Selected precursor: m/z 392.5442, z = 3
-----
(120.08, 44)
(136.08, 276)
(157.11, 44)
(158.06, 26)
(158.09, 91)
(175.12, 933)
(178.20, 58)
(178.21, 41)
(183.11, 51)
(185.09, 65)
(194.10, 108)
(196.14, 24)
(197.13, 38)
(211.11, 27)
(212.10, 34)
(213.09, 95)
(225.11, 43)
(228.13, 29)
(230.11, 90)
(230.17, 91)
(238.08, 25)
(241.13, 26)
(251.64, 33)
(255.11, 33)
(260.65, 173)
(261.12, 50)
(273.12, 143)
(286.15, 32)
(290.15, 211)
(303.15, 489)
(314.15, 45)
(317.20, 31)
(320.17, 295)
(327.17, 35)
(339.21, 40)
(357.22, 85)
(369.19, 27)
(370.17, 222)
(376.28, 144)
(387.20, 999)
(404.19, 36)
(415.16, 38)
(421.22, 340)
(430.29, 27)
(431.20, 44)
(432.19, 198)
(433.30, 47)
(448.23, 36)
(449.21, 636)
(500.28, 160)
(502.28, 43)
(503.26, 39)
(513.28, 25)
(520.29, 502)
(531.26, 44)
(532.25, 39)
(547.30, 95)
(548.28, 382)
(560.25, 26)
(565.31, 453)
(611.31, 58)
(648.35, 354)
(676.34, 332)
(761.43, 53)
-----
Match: YREVQLPDR
Match confidence: confident, 99%
Modified residues: none
Formula: C51H82N16O16
Monoisotopic mass: 1174.6095 Da
Explained intensity: 77%
Protein: Insulin-degrading enzyme (Ide, Q9JHR7)
Observed mass: 1174.611 Da
Labelled peaks: 175.12 [y(1)]; 290.15 [y(2)]; 387.20 [y(3)]; 194.10 [y(3)²⁺]; 500.28 [y(4)]; 320.17 [b(2)]; 449.21 [b(3)]; 225.11 [b(3)²⁺]; 548.28 [b(4)]; 676.34 [b(5)]; 157.11 [y(1)-H2O]; 158.09 [y(1)-NH3]; 273.12 [y(2)-NH3]; 369.19 [y(3)-H2O]; 370.17 [y(3)-NH3]; 611.31 [y(5)-NH3]; 303.15 [b(2)-NH3]; 431.20 [b(3)-H2O]; 432.19 [b(3)-NH3]; 531.26 [b(4)-NH3]; 421.22 [a(3)]; 520.29 [a(4)]; 648.35 [a(5)]; 185.09 [internal PD-CO]; 213.09 [internal PD]; 228.13 [internal VQ]; 286.15 [internal RE]; 513.28 [internal REVQ]; 136.08 [imm(Y)]

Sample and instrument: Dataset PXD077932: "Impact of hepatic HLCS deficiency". The sample material stems from Mus musculus. Sample details: run type: fraction series; material: liver; genotype: Hlcs floxed; time: 24 h fasted; tmt mix: eGFP-injected control and iCre-injected Hlcs liver knockout; fraction: 21. For digestion, trypsin was used. Instrument and fragmentation method: Orbitrap Fusion Lumos, HCD.